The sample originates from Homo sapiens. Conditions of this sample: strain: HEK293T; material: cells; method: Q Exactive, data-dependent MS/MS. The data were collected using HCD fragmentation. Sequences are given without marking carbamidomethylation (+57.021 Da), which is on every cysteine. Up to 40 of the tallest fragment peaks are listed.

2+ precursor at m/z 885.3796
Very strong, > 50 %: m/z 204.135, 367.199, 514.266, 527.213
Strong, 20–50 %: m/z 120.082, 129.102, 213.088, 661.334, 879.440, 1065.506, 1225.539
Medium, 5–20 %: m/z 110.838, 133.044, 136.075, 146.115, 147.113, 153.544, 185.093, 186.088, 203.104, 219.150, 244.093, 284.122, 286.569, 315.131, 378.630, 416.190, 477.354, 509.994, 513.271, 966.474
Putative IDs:
* ETANECGEAFFFYGK (0.99)
Modifications: only the fixed ones | Precursor error: +2.5 ppm | Explained intensity: 80% | Bonds covered: 8 of 14 | From protein: Nuclear autoantigenic sperm protein (NASP, P49321) | Position in protein: 79-93 | Taxon: Homo sapiens | Observed mass: 1768.745 Da
Labelled peaks:
y3+ 367.20
y2+ 204.14
y4+ 514.27
b5-H2O+ 527.21
y5+ 661.33
b2-H2O+ 213.09
imm. F 120.08
y1-H2O+ 129.10
y10+ 1225.54
y7+ 879.44
y9+ 1065.51
y1+ 147.11
b3-H2O+ 284.12
AN internal 186.09
ANE internal 315.13
NE internal 244.09
a2+ 203.10
imm. Y 136.08
imm. C(cam) 133.04